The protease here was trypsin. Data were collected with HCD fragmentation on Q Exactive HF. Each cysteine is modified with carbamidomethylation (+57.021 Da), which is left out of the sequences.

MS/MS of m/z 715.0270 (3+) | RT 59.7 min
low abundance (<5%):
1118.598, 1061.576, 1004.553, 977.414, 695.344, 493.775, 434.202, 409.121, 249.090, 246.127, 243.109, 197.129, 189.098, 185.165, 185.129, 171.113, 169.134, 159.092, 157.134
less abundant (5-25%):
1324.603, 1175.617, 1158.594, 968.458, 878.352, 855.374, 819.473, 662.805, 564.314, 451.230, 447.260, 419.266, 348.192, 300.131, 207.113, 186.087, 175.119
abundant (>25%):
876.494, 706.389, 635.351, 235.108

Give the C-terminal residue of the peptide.
Arginine (R)

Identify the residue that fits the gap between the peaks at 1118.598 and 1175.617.
Taking the difference yields 57.019, in agreement with glycine (G), residue mass 57.021.

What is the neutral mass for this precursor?
2142.059 Da. Working: subtract the proton mass 1.00728 from the m/z, then multiply by 3.

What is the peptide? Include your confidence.
1. YALVTM(ox)CIGGGQGIAAIFER, near certain

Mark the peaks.
y1 (175.119), y3 (451.230), y4 (564.314), y5 (635.351), y6 (706.389), y7 (819.473), y8 (876.494), y9 (1004.553), y10 (1061.576), y11 (1118.598), y12 (1175.617), b2 (235.108), b3 (348.192), b4 (447.260), b6 (695.344), b7 (855.374), b8 (968.458), b13 (1324.603), y3-NH3 (434.202), y9-H2O 2+ (493.775), y12-NH3 (1158.594), a2 (207.113), a4 (419.266), internal AL-CO (157.134), internal IG (171.113), internal AL (185.129), internal GQ (186.087), internal GGQ (243.109), internal TM(ox) (249.090), internal GGGQ (300.131), internal TM(ox)C (409.121)

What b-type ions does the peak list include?
b2, b3, b4, b6, b7, b8 and b13.

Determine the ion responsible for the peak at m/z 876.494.
The signal at m/z 876.494 is annotated y8: the last 8 residues (GIAAIFER), charge 1+.

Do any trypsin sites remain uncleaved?
There are none.